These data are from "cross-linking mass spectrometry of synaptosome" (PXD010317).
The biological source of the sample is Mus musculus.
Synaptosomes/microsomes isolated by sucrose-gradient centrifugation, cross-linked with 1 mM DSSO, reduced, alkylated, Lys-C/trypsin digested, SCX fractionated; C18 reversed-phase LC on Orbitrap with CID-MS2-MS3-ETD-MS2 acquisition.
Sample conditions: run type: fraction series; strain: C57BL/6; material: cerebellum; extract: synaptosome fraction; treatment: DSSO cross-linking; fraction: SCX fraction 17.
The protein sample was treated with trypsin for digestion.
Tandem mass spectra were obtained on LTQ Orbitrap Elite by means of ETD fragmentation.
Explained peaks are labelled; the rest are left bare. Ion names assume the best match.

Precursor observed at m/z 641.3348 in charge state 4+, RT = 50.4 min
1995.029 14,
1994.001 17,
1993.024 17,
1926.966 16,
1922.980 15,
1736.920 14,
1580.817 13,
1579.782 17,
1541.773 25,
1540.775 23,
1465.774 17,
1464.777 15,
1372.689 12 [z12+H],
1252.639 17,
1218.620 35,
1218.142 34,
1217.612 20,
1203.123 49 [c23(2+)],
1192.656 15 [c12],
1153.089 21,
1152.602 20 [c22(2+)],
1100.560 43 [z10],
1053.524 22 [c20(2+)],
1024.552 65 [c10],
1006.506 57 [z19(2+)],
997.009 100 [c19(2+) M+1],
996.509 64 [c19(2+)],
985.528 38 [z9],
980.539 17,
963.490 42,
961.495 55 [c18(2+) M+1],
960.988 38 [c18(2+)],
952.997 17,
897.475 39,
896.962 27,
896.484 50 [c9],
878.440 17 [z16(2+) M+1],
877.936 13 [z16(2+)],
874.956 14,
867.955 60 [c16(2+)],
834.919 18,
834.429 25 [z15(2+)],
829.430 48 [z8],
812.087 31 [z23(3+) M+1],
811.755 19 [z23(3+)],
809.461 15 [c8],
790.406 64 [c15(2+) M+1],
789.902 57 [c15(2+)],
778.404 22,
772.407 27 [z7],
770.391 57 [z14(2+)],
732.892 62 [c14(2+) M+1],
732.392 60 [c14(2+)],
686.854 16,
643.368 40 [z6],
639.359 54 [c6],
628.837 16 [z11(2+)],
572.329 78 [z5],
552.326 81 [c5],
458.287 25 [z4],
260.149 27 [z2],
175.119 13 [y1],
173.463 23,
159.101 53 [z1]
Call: (ac)-ARPPASLGSQAPDRDRGEANVVTR [0.99]
Theoretical neutral mass: 2561.3059 Da | Precursor error: +1.7 ppm | Bond coverage: 17 of 23 | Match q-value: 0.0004 | Organism: Mus musculus | Neutral mass: 2561.310 Da